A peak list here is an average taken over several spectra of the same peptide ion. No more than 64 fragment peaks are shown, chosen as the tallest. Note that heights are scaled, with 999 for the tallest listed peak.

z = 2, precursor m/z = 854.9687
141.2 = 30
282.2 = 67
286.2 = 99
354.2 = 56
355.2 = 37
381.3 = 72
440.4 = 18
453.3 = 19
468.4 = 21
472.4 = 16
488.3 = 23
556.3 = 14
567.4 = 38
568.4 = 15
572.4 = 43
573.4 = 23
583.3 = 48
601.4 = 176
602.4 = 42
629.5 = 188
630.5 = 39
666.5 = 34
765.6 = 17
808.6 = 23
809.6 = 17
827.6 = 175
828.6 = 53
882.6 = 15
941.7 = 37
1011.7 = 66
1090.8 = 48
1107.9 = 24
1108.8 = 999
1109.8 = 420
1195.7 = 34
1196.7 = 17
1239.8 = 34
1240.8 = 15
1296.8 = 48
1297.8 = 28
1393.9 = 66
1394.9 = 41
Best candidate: SLDPGMPALVVGTGLGPK
Estimated probability: 90%
Mods: none | Chemical formula: C76H129N19O23S | Calculated mass: 1707.9229 Da | Bonds covered: 8 of 17
Peak labels: y6 at 572.4, b6-H2O at 583.3, b6 at 601.4, b6 13C at 602.4, y7 at 629.5, y7 13C at 630.5, y9 at 827.6, y9 13C at 828.6, b9 at 882.6, y11 at 1011.7, y12-H2O at 1090.8, y12 at 1108.8, y12 13C at 1109.8, y13 at 1239.8, y13 13C at 1240.8, y14 at 1296.8, y14 13C at 1297.8, y15 at 1393.9, y15 13C at 1394.9

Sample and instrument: This one is from Zea mays. Fragmentation by HCD. Fragments were measured at unit resolution, so match them within 0.5 m/z.